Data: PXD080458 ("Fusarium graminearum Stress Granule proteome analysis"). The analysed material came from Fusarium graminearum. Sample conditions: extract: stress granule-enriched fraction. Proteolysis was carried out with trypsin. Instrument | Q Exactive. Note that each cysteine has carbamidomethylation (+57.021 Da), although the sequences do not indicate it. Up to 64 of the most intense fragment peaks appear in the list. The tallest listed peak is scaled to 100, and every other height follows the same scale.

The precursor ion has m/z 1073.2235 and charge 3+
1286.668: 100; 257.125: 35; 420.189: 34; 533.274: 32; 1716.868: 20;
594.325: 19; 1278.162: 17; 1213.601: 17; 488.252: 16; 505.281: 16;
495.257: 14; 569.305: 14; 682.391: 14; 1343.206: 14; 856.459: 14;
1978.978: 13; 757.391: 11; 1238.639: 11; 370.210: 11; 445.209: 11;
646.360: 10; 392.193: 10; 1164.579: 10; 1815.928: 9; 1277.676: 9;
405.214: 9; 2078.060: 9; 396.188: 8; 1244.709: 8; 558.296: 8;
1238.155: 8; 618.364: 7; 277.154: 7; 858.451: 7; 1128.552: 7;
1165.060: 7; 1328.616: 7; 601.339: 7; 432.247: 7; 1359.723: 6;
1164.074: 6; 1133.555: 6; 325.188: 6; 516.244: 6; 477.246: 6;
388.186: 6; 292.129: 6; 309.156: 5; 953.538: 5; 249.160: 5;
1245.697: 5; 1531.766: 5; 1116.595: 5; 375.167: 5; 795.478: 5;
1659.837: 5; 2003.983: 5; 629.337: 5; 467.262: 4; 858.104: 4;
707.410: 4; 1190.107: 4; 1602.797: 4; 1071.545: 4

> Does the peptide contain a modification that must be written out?
None.

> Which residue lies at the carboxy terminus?
K = lysine.

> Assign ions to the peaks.
- 1286.668: y25++
- 257.125: b3+
- 420.189: b4+
- 533.274: b5+
- 1716.868: y17+
- 594.325: internal PPNSVV
- 1278.162: y25-NH3++
- 505.281: a5+
- 495.257: internal PPNSV
- 569.305: y5+
- 682.391: y6+
- 1343.206: y26++
- 1978.978: y19+
- 757.391: y14-H2O++
- 646.360: b6+
- 392.193: a4+
- 1815.928: y18+
- 1277.676: y25-H2O++
- 405.214: internal QYI
- 2078.060: y20+
- 396.188: internal PPNS
- 1244.709: y11+
- 618.364: a6+
- 277.154: internal YI
- 432.247: y4+
- 1359.723: y12+
- 516.244: b5-NH3+
- 292.129: internal QY
- 309.156: internal PPN
- 953.538: y9+
- 249.160: internal YI-CO
- 1531.766: y14+
- 1116.595: y10+
- 795.478: y7+
- 1659.837: y16+
- 629.337: b6-NH3+
- 1602.797: y15+

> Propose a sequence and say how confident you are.
- GAQYILPPNSVVYVGGAGDDKYSAILHDAVK - confident, 99%

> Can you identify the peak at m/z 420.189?
The peak at m/z 420.189 belongs to b4+, i.e. the first 4 residues (GAQY), charge 1+.

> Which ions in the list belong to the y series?
y4, y5, y6, y7, y9, y10, y11, y12, y14, y15, y16, y17, y18, y19, y20, y25 and y26.